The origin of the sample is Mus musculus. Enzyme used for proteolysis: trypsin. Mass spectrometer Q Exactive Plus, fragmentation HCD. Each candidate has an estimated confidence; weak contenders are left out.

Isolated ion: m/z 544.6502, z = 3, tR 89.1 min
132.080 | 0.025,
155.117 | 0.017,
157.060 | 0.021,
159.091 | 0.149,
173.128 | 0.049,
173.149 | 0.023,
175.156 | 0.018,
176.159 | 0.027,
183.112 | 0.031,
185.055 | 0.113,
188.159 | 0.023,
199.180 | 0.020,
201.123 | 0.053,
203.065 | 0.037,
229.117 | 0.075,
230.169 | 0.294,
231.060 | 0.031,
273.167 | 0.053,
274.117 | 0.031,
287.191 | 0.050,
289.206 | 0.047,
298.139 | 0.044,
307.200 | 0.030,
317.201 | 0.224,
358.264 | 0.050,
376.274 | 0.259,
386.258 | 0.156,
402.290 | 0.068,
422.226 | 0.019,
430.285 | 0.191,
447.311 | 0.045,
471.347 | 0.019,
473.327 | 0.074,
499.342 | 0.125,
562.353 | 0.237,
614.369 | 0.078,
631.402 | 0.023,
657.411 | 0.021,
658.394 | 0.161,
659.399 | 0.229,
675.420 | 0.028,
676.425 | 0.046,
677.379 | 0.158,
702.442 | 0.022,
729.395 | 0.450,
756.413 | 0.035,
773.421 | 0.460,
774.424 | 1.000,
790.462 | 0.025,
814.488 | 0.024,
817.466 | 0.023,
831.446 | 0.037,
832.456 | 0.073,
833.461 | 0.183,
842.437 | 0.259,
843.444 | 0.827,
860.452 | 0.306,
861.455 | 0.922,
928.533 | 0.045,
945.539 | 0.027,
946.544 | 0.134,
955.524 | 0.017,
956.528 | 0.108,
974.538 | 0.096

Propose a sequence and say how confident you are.
* [TMT6plex]-GVIN[Deamidated]DILDWK[TMT6plex] (0.99)

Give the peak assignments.
Imm-W (159.091); intact tag (230.169); y_2-NH3 2+ (273.167); b_1 (287.191); a_2 (358.264); y_1 (376.274); b_2 (386.258); a_3 (471.347); b_3 (499.342); y_2 (562.353); b_4 (614.369); y_3 (677.379); b_5 (729.395); y_4 (790.462)

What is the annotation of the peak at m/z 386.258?
m/z: 386.258 | Ion: b_2 | Description: the first 2 residues (GV), charge 1+

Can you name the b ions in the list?
b1, b2, b3, b4 and b5.

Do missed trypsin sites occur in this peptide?
No missed cleavages.

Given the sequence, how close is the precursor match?
The mass error is -3.0 ppm, as the calculated m/z is 544.6518.